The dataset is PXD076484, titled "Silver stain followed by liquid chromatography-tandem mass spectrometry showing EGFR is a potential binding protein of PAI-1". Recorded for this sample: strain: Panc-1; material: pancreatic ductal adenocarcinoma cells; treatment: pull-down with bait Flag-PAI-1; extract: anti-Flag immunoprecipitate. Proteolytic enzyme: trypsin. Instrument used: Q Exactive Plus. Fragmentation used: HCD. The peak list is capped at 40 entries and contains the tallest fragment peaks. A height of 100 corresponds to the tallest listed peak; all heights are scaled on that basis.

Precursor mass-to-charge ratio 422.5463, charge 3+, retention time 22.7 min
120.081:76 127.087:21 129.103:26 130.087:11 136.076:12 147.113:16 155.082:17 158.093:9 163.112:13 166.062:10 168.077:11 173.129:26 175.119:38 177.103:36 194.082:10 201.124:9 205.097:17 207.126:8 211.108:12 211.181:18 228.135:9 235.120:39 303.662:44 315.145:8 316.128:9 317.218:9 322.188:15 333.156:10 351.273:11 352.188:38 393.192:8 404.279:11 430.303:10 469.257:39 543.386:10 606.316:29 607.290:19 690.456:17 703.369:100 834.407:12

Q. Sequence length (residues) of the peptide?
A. The peptide is 10 residues long.

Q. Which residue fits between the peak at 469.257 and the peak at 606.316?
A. gap=137.059; residue=histidine (H); residue mass=137.059

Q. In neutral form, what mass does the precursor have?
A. 1264.617 Da, found by subtracting 1.00728 from the m/z and multiplying the difference by 3.

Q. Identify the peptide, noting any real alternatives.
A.
#1 VQGFMPHFFR [almost certain]

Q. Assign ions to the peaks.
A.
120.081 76 imm F
127.087 21 unknown
129.103 26 unknown
130.087 11 unknown
136.076 12 unknown
147.113 16 unknown
155.082 17 unknown
158.093 9 y_1-NH3
163.112 13 unknown
166.062 10 unknown
168.077 11 unknown
173.129 26 unknown
175.119 38 y_1
177.103 36 int. GF-CO
194.082 10 unknown
201.124 9 unknown
205.097 17 int. GF
207.126 8 int. PH-CO
211.108 12 b_2-NH3
211.181 18 unknown
228.135 9 b_2
235.120 39 int. PH
303.662 44 y_4++
315.145 8 unknown
316.128 9 unknown
317.218 9 unknown
322.188 15 y_2
333.156 10 int. QGF
351.273 11 unknown
352.188 38 y_5++
393.192 8 unknown
404.279 11 unknown
430.303 10 unknown
469.257 39 y_3
543.386 10 unknown
606.316 29 y_4
607.290 19 unknown
690.456 17 unknown
703.369 100 y_5
834.407 12 y_6

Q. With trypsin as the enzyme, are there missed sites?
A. None.

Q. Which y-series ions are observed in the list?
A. y1, y2, y3, y4, y5 and y6.